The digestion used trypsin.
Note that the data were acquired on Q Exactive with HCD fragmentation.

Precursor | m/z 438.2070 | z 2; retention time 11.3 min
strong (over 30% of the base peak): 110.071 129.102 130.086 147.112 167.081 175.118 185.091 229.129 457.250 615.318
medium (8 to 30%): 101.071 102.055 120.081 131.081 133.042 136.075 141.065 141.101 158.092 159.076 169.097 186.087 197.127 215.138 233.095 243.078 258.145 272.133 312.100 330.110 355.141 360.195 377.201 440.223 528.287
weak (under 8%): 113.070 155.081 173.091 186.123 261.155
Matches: {"EMSAPANR": 0.99}
Mods: none; Precursor mass error: +3.1 ppm; Backbone bonds with an ion: 5 of 7; From protein: E2 ubiquitin-conjugating protein (DASC09_006730, A0AAV5QET9); Observed mass: 874.399 Da
Explained peaks: {"a1": 102.055, "SA-CO internal": 131.081, "SA-H2O internal": 141.065, "AP-CO internal": 141.101, "y1-NH3": 158.092, "SA internal": 159.076, "AP internal": 169.097, "y1": 175.118, "AN internal": 186.087, "y4(2+)": 229.129, "a2": 233.095, "b2-H2O": 243.078, "y2-NH3": 272.133, "b3-H2O": 330.110, "y3": 360.195, "y4-NH3": 440.223, "y4": 457.250, "y5": 528.287, "y6": 615.318}